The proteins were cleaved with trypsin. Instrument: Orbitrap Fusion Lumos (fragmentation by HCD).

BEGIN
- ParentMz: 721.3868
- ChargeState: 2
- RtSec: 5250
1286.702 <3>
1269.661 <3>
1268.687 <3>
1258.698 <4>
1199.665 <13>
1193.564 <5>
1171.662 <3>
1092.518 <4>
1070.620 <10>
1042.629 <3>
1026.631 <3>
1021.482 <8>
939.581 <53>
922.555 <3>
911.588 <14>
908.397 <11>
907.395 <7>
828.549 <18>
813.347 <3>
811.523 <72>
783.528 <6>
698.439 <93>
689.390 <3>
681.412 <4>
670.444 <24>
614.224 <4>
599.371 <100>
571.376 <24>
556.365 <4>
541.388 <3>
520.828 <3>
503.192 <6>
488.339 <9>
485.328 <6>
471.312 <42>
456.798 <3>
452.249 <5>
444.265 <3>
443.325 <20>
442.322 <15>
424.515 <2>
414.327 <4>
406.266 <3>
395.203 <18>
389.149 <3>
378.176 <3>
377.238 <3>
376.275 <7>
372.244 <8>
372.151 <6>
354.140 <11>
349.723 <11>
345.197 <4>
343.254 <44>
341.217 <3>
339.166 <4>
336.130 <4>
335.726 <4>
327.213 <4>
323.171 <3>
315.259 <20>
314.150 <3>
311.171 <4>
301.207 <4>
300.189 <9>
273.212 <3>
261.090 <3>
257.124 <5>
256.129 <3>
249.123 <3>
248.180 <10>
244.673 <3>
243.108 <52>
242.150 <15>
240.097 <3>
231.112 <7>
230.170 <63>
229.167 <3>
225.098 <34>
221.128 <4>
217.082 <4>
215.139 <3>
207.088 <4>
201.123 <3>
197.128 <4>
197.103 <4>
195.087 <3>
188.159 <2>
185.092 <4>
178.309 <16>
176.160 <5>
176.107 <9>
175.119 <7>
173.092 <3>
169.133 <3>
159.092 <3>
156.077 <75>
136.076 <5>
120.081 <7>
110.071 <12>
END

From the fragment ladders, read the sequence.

Precursor m/z = 721.3868, charge = 2+, neutral mass = 1440.759 Da.

Take water plus a proton (19.018) as the start and read the y series from the C-terminus:
y1 156.077: +137.059 = H
y2 243.108: +87.031 = S
y3 372.151: +129.043 = E
y4 503.192: +131.041 = M
From the last y ion up to MH+: 938.57 = a stretch that the mass alone does not identify

Take a proton (1.007) as the start and read the b series from the N-terminus:
b1 343.254: +342.247 = L/I with the terminal +229.16
b2 471.312: +128.058 = Q
b3 599.371: +128.059 = Q
b4 698.439: +99.068 = V
b5 811.523: +113.084 = L/I
b6 939.581: +128.058 = Q
b7 1070.620: +131.039 = M
b8 1199.665: +129.045 = E
b9 1286.702: +87.037 = S
Step from the last b ion to MH+ less water: 137.05 = H

The sequence assigned to this spectrum is (+229.16)-LQQVLQMESH, and its computed mass is 1440.760 Da. The mass differences alone cannot distinguish L from I.

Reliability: 0.99
Fragment annotation:
imm H: 110.071
y1: 156.077
internal ES: 217.082
y2-H2O: 225.098
cleaved tag: 230.170
internal LQ: 242.150
y2: 243.108
internal QQ: 257.124
internal ME: 261.090
a1: 315.259
internal QVL: 341.217
b1: 343.254
y3-H2O: 354.140
y3: 372.151
internal QME: 389.149
b2: 471.312
y4: 503.192
a3: 571.376
b3: 599.371
y5-NH3: 614.224
a4: 670.444
b4-NH3: 681.412
b4: 698.439
a5: 783.528
b5: 811.523
a6: 911.588
b6-NH3: 922.555
b6: 939.581
a7: 1042.629
b7: 1070.620
a8: 1171.662
b8: 1199.665
a9: 1258.698
b9-H2O: 1268.687
b9-NH3: 1269.661
b9: 1286.702